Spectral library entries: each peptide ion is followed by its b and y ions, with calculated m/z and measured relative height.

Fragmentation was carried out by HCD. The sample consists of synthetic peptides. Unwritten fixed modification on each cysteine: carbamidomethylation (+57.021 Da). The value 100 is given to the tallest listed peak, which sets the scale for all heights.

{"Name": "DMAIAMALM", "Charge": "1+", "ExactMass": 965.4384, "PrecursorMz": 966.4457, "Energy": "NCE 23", "peak_mz": [263.142,318.112,334.180,431.196,465.220,502.233,536.257,633.273,649.341,704.311,817.395], "intensity": [2,9,1,14,5,30,6,32,3,100,45], "label": ["y_2","b_3","y_3","b_4","y_4","b_5","y_5","b_6","y_6","b_7","b_8"]}

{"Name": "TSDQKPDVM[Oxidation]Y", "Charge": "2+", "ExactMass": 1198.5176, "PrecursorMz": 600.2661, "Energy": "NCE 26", "peak_mz": [182.081,189.087,304.114,329.117,386.677,428.185,432.173,436.211,448.713,506.226,509.729,549.742,560.267,640.265,657.320,768.360,772.347,871.416,896.418,1011.445,1018.451,1098.477], "intensity": [43,65,18,72,1,9,33,20,4,9,77,6,19,56,3,39,19,100,27,86,38,18], "label": ["y_1","b_2","b_3","y_2","b_7^2+","y_3","b_4","b_8^2+","y_7^2+","y_8^2+","b_9^2+","y_9^2+","b_5","y_5","b_6","y_6","b_7","b_8","y_7","y_8","b_9","y_9"]}

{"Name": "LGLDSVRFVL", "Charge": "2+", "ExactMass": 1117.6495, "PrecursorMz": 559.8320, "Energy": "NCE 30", "peak_mz": [132.102,171.113,231.170,284.197,371.216,399.224,444.751,534.340,633.408,720.440,741.425,835.467,888.494,948.551,987.562,1005.573], "intensity": [18,28,7,8,7,14,12,11,16,43,12,100,23,30,19,70], "label": ["y_1","b_2","y_2","b_3","b_7^2+","b_4","b_8^2+","y_4","y_5","y_6","b_7","y_7","b_8","y_8","b_9","y_9"]}

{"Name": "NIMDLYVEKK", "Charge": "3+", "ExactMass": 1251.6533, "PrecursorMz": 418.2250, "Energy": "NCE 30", "peak_mz": [138.108,147.113,202.629,228.134,252.163,275.208,333.695,390.237,404.250,447.750,474.202,503.319,513.270,666.382,779.466,894.493,1025.534], "intensity": [2,50,2,28,14,93,21,26,61,49,14,100,66,100,50,76,3], "label": ["y_2^2+","y_1","y_3^2+","b_2","y_4^2+","y_2","y_5^2+","y_6^2+","y_3","y_7^2+","b_4","y_4","y_8^2+","y_5","y_6","y_7","y_8"]}

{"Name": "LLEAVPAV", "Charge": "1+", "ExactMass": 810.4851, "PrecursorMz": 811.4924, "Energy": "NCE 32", "peak_mz": [189.123,227.175,286.176,356.218,385.245,427.255,526.324,694.413], "intensity": [5,46,100,48,28,83,11,1], "label": ["y_2","b_2","y_3","b_3","y_4","b_4","b_5","b_7"]}

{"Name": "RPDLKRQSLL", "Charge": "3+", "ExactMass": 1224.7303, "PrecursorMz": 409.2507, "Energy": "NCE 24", "peak_mz": [132.102,369.188,429.282,447.767,482.272,491.283,547.825], "intensity": [40,75,100,5,15,20,95], "label": ["y_1","b_3","y_7^2+","b_7^2+","b_4","b_8^2+","b_9^2+"]}

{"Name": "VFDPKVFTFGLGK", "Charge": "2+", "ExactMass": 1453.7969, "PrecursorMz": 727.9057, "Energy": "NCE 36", "peak_mz": [147.113,204.134,247.144,317.218,362.171,374.240,498.797,521.308,547.324,587.319,604.837,622.356,678.372,686.387,769.424,833.456,868.493,934.503,996.588,1093.641,1138.593,1208.667], "intensity": [26,89,29,20,20,40,23,34,70,12,3,50,6,10,86,5,100,2,28,53,5,8], "label": ["y_1","y_2","b_2","y_3","b_3","y_4","y_9^2+","y_5","y_10^2+","b_5","y_11^2+","y_6","y_12^2+","b_6","y_7","b_7","y_8","b_8","y_9","y_10","b_10","y_11"]}

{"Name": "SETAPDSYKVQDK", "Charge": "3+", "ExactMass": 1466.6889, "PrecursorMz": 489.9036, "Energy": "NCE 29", "peak_mz": [147.113,217.082,262.140,318.130,390.198,434.232,489.267,491.746,540.272,575.791,617.362,626.314,780.425,867.457,982.484,1079.537], "intensity": [3,23,3,2,2,6,5,3,100,19,4,18,3,6,6,14], "label": ["y_1","b_2","y_2","b_3","y_3","y_7^2+","y_4","y_8^2+","y_9^2+","y_10^2+","y_5","y_11^2+","y_6","y_7","y_8","y_9"]}

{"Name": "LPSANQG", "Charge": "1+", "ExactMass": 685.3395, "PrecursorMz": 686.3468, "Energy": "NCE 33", "peak_mz": [204.098,211.144,298.176,318.141,369.213,389.178,483.256,573.263,611.315], "intensity": [21,40,47,28,29,10,67,100,36], "label": ["y_2","b_2","b_3","y_3","b_4","y_4","b_5","y_6","b_6"]}

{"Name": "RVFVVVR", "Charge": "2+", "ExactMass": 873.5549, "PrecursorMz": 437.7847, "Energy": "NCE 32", "peak_mz": [175.119,256.177,274.187,373.256,403.245,472.324,502.314,601.382,619.393,700.450,718.461], "intensity": [100,3,4,6,6,10,31,65,48,39,49], "label": ["y_1","b_2","y_2","y_3","b_3","y_4","b_4","b_5","y_5","b_6","y_6"]}